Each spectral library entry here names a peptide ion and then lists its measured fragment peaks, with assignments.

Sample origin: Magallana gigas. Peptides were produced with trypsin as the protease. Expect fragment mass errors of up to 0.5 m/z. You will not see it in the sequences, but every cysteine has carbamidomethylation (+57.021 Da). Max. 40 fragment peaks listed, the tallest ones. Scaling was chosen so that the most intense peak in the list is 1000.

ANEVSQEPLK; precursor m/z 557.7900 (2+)
186.07 114 "b2"
298.19 64 "b3-NH3"
315.21 217 "b3"
316.39 41
357.33 195 "y3"
369.24 123
386.32 45 "a4"
397.23 154 "b4-NH3"
414.24 245 "b4"
415.31 45 "b4 iso1"
428.39 69
456.25 80 "y8-H2O²⁺"
486.30 179 "y4"
499.56 81
501.23 59 "b5"
504.19 66
520.92 51
522.33 116 "y9²⁺"
530.24 52
532.95 44
539.31 147
540.35 418
541.38 47
547.53 67
548.56 449 "p-H2O²⁺"
549.33 390
551.20 42
614.36 125 "y5"
615.36 47 "y5 iso1"
629.28 76 "b6"
701.39 1000 "y6"
702.41 368 "y6 iso1"
741.33 63 "b7-NH3"
758.34 90 "b7"
800.48 426 "y7"
801.47 156 "y7 iso1"
837.49 41 "b8-H2O"
929.48 226 "y8"
930.46 106 "y8 iso1"
968.54 55 "b9"
Confidence in the match: 0.99

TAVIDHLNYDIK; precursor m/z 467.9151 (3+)
145.08 26 "a2"
173.08 64 "b2"
227.20 12
234.17 10
260.25 69 "y2"
261.25 10
272.22 21 "b3"
347.23 19
410.88 23 "y10³⁺"
416.44 23
443.26 30
450.27 15
451.10 13
455.30 11
455.95 10
456.63 13
459.07 91
460.07 30
475.34 25
502.31 13
509.10 21 "y8²⁺"
509.72 14
516.77 12
533.46 14
551.28 13
561.18 13
562.98 27 "b10-H2O²⁺"
566.00 191 "y9²⁺"
566.98 15
571.90 108 "b10²⁺"
606.58 16
615.53 1000 "y10²⁺"
616.37 99
650.97 49 "y11²⁺"
652.01 12
673.41 20
684.45 15
871.40 13
970.43 16
971.45 11
Confidence in the match: 0.99

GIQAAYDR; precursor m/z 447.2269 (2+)
171.12 106 "b2"
244.21 101
289.34 68 "y5-H2O²⁺"
290.18 74 "y2"
294.24 67
299.23 263 "b3"
313.30 71
315.28 112
353.36 348
354.33 160
362.28 1000 "y6²⁺"
367.09 154
367.88 148
370.27 248 "b4"
413.37 77 "a5"
424.19 107 "b5-NH3"
429.52 146
431.31 183
432.36 98
434.65 91
435.49 87
437.57 354
438.37 680 "p-H2O²⁺"
440.50 291
441.28 85
453.22 251 "y3"
522.81 108
524.20 413 "y4"
544.37 254
570.35 120
578.25 97 "y5-NH3"
587.46 83
588.30 67
595.27 707 "y5"
596.38 115 "y5 iso1"
604.31 176 "b6"
605.33 130
617.34 111
649.23 122
723.32 285 "y6"
Confidence in the match: 0.99

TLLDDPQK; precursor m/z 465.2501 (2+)
175.06 15
187.09 325 "a2"
188.07 22
203.04 25
215.11 270 "b2"
216.11 34
248.16 18
276.13 19
328.26 52 "b3"
358.20 27 "y6²⁺"
361.25 27
364.77 276
372.25 67 "y3"
419.94 13
434.66 31
443.26 39 "b4"
446.95 31
448.06 28
452.58 16
453.36 15
456.07 88 "p-H2O²⁺"
456.83 195
458.46 27
487.26 45 "y4"
558.20 65 "b5"
570.21 15
573.34 26
574.52 13
602.26 151 "y5"
603.24 37 "y5 iso1"
604.23 26
652.40 23
653.36 31
666.31 15
701.46 14
715.34 1000 "y6"
716.33 306 "y6 iso1"
728.36 113
783.36 18 "b7"
784.44 20
Confidence in the match: 0.99